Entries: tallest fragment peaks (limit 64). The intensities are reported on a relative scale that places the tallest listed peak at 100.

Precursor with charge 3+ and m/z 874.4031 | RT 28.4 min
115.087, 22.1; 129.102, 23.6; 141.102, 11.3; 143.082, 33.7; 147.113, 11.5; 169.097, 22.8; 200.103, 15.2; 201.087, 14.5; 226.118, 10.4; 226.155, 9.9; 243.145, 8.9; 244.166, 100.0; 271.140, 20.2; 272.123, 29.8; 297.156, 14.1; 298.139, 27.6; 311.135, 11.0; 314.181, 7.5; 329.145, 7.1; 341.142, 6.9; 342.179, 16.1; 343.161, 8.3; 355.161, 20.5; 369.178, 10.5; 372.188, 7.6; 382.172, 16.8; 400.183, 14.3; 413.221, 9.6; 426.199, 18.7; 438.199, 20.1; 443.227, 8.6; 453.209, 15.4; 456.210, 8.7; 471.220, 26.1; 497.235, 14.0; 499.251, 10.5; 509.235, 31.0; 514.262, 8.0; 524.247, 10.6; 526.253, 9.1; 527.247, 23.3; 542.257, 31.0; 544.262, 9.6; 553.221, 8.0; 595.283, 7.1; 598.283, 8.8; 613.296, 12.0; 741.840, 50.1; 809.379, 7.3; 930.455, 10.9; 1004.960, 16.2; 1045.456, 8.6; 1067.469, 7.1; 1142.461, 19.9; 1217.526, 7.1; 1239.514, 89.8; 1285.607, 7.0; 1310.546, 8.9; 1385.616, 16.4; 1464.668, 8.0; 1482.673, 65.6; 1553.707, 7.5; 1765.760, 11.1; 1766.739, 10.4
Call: AAEAGAAAPAEGTAPPAGDDAGKEEGDPK, probability 99%
Modifications: none; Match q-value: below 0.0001; From protein: Brain abundant membrane attached signal protein 1 (BASP1, A0A5F9CFU9); Protein positions: 146-174; Protein's organism: Oryctolagus cuniculus; Precursor neutral mass: 2620.187 Da
What each peak is:
115.087, 22.1 (a2); 129.102, 23.6 (y1-H2O); 141.102, 11.3 (internal AP-CO); 143.082, 33.7 (b2); 147.113, 11.5 (y1); 169.097, 22.8 (internal AP); 200.103, 15.2 (internal AGA); 201.087, 14.5 (internal AE); 226.118, 10.4 (internal PAG); 226.155, 9.9 (y2-H2O); 243.145, 8.9 (unassigned); 244.166, 100.0 (y2); 271.140, 20.2 (internal AGAA); 272.123, 29.8 (b3); 297.156, 14.1 (unassigned); 298.139, 27.6 (internal PAE); 311.135, 11.0 (unassigned); 314.181, 7.5 (unassigned); 329.145, 7.1 (internal AEAG); 341.142, 6.9 (unassigned); 342.179, 16.1 (unassigned); 343.161, 8.3 (b4); 355.161, 20.5 (internal PAEG); 369.178, 10.5 (internal APAE); 372.188, 7.6 (a5); 382.172, 16.8 (b5-H2O); 400.183, 14.3 (b5); 413.221, 9.6 (unassigned); 426.199, 18.7 (unassigned); 438.199, 20.1 (internal PPAGD); 443.227, 8.6 (a6); 453.209, 15.4 (b6-H2O); 456.210, 8.7 (internal PAEGT); 471.220, 26.1 (b6); 497.235, 14.0 (unassigned); 499.251, 10.5 (unassigned); 509.235, 31.0 (unassigned); 514.262, 8.0 (a7); 524.247, 10.6 (b7-H2O); 526.253, 9.1 (unassigned); 527.247, 23.3 (y5-H2O); 542.257, 31.0 (b7); 544.262, 9.6 (unassigned); 553.221, 8.0 (internal PPAGDD); 595.283, 7.1 (b8-H2O); 598.283, 8.8 (unassigned); 613.296, 12.0 (b8); 741.840, 50.1 (y15++); 809.379, 7.3 (unassigned); 930.455, 10.9 (y9); 1004.960, 16.2 (y21++); 1045.456, 8.6 (unassigned); 1067.469, 7.1 (unassigned); 1142.461, 19.9 (unassigned); 1217.526, 7.1 (y12); 1239.514, 89.8 (unassigned); 1285.607, 7.0 (unassigned); 1310.546, 8.9 (unassigned); 1385.616, 16.4 (y14); 1464.668, 8.0 (y15-H2O); 1482.673, 65.6 (y15); 1553.707, 7.5 (y16); 1765.760, 11.1 (unassigned); 1766.739, 10.4 (unassigned)

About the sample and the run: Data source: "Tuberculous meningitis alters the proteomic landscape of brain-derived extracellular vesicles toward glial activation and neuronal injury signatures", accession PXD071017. Sample origin: Oryctolagus cuniculus. Sample details: material: brain-derived extracellular vesicles. Proteins were cut into peptides with trypsin. Instrument of acquisition: Orbitrap Exploris 240.